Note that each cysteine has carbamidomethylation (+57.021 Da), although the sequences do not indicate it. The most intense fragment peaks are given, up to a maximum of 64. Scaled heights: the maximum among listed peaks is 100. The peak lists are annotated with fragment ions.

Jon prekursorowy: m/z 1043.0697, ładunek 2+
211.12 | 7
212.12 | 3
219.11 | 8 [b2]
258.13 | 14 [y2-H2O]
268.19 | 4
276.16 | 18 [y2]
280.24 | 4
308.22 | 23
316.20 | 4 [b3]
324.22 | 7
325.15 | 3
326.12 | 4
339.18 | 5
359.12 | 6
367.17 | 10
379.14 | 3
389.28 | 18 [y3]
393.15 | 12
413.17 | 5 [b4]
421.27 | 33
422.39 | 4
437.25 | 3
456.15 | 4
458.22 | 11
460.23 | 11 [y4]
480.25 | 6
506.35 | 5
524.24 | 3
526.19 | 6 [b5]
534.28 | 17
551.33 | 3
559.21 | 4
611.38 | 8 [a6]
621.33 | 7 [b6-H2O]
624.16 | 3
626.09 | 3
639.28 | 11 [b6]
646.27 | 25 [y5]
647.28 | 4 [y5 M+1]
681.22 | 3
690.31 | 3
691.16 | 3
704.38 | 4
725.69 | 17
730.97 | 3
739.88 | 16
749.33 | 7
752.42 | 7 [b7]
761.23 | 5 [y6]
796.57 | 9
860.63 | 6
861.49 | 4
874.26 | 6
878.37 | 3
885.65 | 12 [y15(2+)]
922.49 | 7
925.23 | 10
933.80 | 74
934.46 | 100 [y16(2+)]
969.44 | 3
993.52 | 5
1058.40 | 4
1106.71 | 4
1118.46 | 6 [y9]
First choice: FAPPLIISKEDLDWAIEK (0.99)
Mods: none; Monoisotopic mass: 2084.1194 Da; Precursor mass error: +2.6 ppm; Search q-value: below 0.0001; Source protein: Ornithine aminotransferase (rocD, P38021); Residues: 376-393; Residues whose order the peaks leave open: F1-A2, S8-K9, E10-L12, E17-K18

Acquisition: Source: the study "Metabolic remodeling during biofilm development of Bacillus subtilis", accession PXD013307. The sample was sourced from Bacillus subtilis subsp. subtilis NCIB 3610 = ATCC 6051 = DSM 10. Peptides were produced with trypsin as the protease. Precursors were fragmented using HCD. Fragment masses are of low resolution, good to about 0.5 m/z.